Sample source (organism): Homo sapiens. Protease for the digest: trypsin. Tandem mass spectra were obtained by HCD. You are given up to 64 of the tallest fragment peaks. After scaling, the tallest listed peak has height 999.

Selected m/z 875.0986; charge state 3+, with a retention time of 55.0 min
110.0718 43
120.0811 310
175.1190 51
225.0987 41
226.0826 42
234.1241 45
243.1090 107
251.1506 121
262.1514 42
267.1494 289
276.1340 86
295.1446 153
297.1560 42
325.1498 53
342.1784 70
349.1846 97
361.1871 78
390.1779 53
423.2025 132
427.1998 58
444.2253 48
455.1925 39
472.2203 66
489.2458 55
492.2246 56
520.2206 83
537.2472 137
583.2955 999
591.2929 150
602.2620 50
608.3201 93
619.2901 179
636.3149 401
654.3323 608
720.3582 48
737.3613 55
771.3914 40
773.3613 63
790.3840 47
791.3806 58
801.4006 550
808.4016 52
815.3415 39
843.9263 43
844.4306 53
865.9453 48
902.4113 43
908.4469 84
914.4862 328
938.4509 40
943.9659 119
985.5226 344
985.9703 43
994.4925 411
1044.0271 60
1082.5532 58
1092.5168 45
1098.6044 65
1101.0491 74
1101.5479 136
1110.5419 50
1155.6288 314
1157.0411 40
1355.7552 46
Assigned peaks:
175.1190  y1
262.1514  y2
349.1846  y3
583.2955  y5
654.3323  y6
801.4006  y7
914.4862  y8
985.5226  y9
1098.6044  y10
1155.6288  y11
1355.7552  y13
843.9263  y16 2+
908.4469  y17 2+
943.9659  y18 2+
994.4925  y19 2+
1044.0271  y20 2+
1101.0491  y21 2+
295.1446  b2
423.2025  b3
537.2472  b4
636.3149  b5
737.3613  b6
808.4016  b7
985.9703  y19-NH3 2+
520.2206  b4-NH3
619.2901  b5-NH3
790.3840  b7-H2O
791.3806  b7-NH3
267.1494  a2
608.3201  a5
225.0987  int. HS
243.1090  int. QN
276.1340  int. FQ
342.1784  int. QNV
390.1779  int. FQN
489.2458  int. FQNV
110.0718  immonium H
120.0811  immonium F
844.4306  y16 2+ isotope
1101.5479  y21 2+ isotope
Putative peptide: FFQNVTAEDTDSIGLALFAPHSSR
Confidence: 99%
Error: +1.0 ppm
Intensity explained: 84%
Bond coverage: 18 of 23
From protein: Nuclear pore membrane glycoprotein 210 (NUP210, Q8TEM1)
Protein positions: 678-701
Neutral mass: 2622.274 Da
Order not shown by the fragments: D9-D11, S12-I13, P20-H21